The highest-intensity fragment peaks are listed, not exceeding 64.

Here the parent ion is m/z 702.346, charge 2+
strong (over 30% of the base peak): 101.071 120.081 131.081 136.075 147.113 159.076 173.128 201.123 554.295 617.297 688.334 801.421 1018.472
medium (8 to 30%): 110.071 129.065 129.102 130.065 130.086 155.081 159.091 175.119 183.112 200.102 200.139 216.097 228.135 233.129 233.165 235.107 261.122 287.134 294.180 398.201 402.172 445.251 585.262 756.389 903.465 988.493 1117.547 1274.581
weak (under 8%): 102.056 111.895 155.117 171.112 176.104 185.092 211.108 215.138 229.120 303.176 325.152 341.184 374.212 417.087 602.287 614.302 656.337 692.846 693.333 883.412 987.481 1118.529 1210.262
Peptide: SAQVDFTTPYFK [very strong]
Modifications: none; Theoretical neutral mass: 1402.6769 Da; Share of listed intensity explained: 46%; Bonds covered: 8 of 11; Residues the ladder does not order: S1-A2, P9-Y10
Annotated peaks: 101.071 = immonium Q | 120.081 = immonium F | 129.102 = y1-18 | 130.086 = y1-17 | 131.081 = a2 | 136.075 = immonium Y | 147.113 = y1 | 159.076 = b2 | 287.134 = b3 | 294.180 = y2 | 554.295 = y4 | 614.302 = y10-18^2+ | 693.333 = precursor-18^2+ | 756.389 = y6 | 903.465 = y7 | 1018.472 = y8 | 1117.547 = y9

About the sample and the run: Digestion enzyme: trypsin. Data acquired on Q Exactive. These are deconvoluted peaks, so an ion of higher charge, the precursor included, can appear at its 1+ m/z.